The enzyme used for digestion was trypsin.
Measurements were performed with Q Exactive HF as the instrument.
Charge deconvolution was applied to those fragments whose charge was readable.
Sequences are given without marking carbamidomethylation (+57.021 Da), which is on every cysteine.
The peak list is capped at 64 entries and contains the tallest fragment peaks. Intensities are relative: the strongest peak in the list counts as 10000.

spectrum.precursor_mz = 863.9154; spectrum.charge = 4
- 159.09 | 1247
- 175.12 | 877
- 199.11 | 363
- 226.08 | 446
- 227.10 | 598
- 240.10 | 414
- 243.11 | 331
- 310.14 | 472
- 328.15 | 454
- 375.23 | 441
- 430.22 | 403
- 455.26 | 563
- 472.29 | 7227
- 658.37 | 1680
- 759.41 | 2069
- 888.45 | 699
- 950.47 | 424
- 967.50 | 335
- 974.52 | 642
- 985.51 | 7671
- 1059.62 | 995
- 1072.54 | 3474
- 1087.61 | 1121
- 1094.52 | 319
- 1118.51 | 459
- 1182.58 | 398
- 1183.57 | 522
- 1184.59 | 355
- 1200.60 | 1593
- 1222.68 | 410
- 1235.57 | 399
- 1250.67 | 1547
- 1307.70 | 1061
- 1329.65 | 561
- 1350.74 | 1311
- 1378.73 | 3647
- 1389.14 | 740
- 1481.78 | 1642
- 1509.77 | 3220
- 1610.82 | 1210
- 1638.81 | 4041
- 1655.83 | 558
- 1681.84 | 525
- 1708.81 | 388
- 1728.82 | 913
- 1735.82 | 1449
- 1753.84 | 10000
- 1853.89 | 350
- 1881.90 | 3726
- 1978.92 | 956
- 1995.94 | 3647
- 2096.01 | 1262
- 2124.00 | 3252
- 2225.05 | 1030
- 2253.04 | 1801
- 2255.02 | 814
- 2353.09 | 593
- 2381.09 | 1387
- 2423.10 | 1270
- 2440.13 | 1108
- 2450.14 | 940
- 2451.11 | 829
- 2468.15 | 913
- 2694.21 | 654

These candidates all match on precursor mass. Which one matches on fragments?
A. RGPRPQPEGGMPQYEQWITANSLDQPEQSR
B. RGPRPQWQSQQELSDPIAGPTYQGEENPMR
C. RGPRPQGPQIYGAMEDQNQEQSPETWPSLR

The answer is C. In terms of matched b and y ions, the counts are 1 for A, 1 for B and 25 for C.

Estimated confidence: secure, 99%
Labelled peaks: [(159.09, "imm W"), (175.12, "y1"), (199.11, "PE-CO internal"), (227.10, "PE internal"), (243.11, "QN internal"), (310.14, "PET-H2O internal"), (328.15, "PET internal"), (375.23, "y3"), (455.26, "y4-NH3"), (472.29, "y4"), (658.37, "y5"), (759.41, "y6"), (888.45, "y7"), (967.50, "y8-H2O"), (974.52, "b9"), (985.51, "y8"), (1059.62, "a10"), (1072.54, "y9"), (1087.61, "b10"), (1118.51, "b20-NH3++"), (1182.58, "y10-H2O"), (1183.57, "y10-NH3"), (1200.60, "y10"), (1222.68, "a11"), (1250.67, "b11"), (1307.70, "b12"), (1329.65, "y11"), (1350.74, "a13"), (1378.73, "b13"), (1389.14, "b25-H2O++"), (1481.78, "a14"), (1509.77, "b14"), (1610.82, "a15"), (1638.81, "b15"), (1735.82, "b16-H2O"), (1753.84, "b16"), (1881.90, "b17"), (1978.92, "b18-NH3"), (1995.94, "b18"), (2096.01, "a19"), (2124.00, "b19"), (2225.05, "a20"), (2253.04, "b20"), (2381.09, "b21"), (2440.13, "a22"), (2450.14, "b22-H2O"), (2451.11, "b22-NH3"), (2468.15, "b22"), (2694.21, "b24")]